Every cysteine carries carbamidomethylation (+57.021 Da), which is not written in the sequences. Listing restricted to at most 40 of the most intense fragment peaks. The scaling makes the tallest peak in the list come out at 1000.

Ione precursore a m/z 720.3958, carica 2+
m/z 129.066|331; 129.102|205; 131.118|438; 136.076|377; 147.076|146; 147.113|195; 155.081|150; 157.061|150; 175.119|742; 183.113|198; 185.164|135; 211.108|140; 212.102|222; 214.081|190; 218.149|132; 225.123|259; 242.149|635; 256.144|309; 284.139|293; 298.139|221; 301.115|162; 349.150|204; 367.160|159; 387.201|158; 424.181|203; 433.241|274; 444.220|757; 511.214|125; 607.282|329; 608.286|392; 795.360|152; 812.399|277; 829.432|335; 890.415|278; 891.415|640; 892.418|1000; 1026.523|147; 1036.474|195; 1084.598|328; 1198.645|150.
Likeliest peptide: LQNPNLDLVGGTAK, 0.90
PTMs: none | Calculated mass: 1438.7780 Da | Bonds covered: 5 of 13 | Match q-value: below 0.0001 | Stretches of unproven order: L1-Q2, P4-V9, G10-T12
Peak assignments:
147.113	y1
218.149	y2
433.241	y5
1084.598	y11
1198.645	y12
242.149	b2
129.102	y1-H2O
225.123	b2-NH3

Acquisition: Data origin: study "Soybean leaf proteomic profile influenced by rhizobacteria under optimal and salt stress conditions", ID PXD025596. The sample under study is from Glycine max. Conditions of this sample: material: leaf; setting: growth chamber, vermiculite; time: 28 days after planting. Proteins were digested with trypsin. Source instrument: Q Exactive HF.